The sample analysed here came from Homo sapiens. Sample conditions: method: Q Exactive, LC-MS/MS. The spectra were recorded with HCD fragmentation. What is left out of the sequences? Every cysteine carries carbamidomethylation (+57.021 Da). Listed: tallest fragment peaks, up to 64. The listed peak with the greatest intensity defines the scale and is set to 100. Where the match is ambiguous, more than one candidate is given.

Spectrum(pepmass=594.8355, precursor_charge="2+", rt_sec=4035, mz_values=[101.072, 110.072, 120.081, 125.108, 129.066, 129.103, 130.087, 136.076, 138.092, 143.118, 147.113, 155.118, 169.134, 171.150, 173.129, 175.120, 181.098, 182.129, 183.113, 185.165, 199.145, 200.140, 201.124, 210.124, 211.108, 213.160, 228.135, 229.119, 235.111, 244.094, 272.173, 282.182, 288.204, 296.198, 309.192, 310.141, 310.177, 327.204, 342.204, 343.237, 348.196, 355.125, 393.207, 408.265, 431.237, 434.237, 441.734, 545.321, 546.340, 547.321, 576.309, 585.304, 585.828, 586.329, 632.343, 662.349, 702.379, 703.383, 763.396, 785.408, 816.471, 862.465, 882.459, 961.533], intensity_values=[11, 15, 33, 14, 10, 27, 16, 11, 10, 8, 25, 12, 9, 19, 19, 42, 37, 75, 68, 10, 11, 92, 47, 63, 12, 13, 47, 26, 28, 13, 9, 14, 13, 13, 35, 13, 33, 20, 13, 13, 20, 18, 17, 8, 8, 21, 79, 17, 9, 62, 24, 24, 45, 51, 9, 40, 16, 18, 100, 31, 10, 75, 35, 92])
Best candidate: QVVVTDLSATR (confidence 0.99)
Explained intensity: 57%
Bond coverage: 7 of 10
Protein: Sorbitol dehydrogenase (SORD, Q00796)
Protein's organism: Homo sapiens
Neutral mass: 1187.656 Da
Order not shown by the fragments: Q1-V2, S8-T10
Fragment assignments: a_1 at 101.072, int(VV-CO) at 171.150, int(VT-CO) at 173.129, y_1 at 175.120, int(VT-H2O) at 183.113, int(VV) at 199.145, a_2 at 200.140, int(VT) at 201.124, b_2-H2O at 210.124, b_2-NH3 at 211.108, b_2 at 228.135, int(DL) at 229.119, b_3-H2O at 309.192, b_3-NH3 at 310.177, b_3 at 327.204, b_4-H2O at 408.265, y_4 at 434.237, y_5 at 547.321, p-H2O 2+ at 585.828, p-H2O 2+ isotope at 586.329, y_6 at 662.349, y_7 at 763.396, y_8 at 862.465, y_9 at 961.533